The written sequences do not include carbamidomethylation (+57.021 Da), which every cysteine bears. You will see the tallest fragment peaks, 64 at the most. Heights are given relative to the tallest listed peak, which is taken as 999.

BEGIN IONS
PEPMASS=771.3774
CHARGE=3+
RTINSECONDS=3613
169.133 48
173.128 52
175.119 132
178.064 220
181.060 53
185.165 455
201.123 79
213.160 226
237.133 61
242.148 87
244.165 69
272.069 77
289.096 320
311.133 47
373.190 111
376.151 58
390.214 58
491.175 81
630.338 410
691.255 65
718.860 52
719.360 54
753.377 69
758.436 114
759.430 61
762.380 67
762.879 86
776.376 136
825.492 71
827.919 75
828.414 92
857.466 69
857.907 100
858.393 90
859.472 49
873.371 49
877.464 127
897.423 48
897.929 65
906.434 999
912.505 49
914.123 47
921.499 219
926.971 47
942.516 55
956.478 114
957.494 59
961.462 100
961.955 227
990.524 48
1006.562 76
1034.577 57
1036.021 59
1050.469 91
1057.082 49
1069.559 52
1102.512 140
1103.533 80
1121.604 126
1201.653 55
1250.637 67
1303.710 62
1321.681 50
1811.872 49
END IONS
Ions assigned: 175.119 y1 +R, 630.338 y5, 758.436 y6 +K, 921.499 y7 +Y, 1034.577 y8 +I, 1121.604 y9 +S, 1250.637 y10 +E, 1321.681 y11 +A, 718.860 y12++ +D, 776.376 y13++ +D, 857.907 y14++ +Y, 1811.872 y15 +P, 906.434 y15++, 1050.469 y17++ +CQ, 213.160 b2 +LV, 373.190 b3 +C, 897.423 y15-H2O++, 897.929 y15-NH3++, 961.462 y16-H2O++, 961.955 y16-NH3++, 858.393 b7-H2O, 185.165 a2, 173.128 int SI-CO, 201.123 int SI, 289.096 int CQ, 376.151 int PYD, 491.175 int PYDD, 691.255 int PYDDAE, 719.360 y12++ iso1
Possible peptides:
1) LVCQPYDDAESIYKPMVQR (probable, 90%)
Intensity explained: 65%
Bonds covered: 14 of 18
Protein match: Xylulose kinase (100120639, A0A7M7HER1)
Organism: Nasonia vitripennis
Observed mass: 2311.110 Da

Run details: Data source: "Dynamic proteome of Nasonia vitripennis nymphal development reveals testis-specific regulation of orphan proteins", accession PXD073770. Organism of origin: Nasonia vitripennis. The digestion used trypsin. Acquisition was done on Q Exactive HF.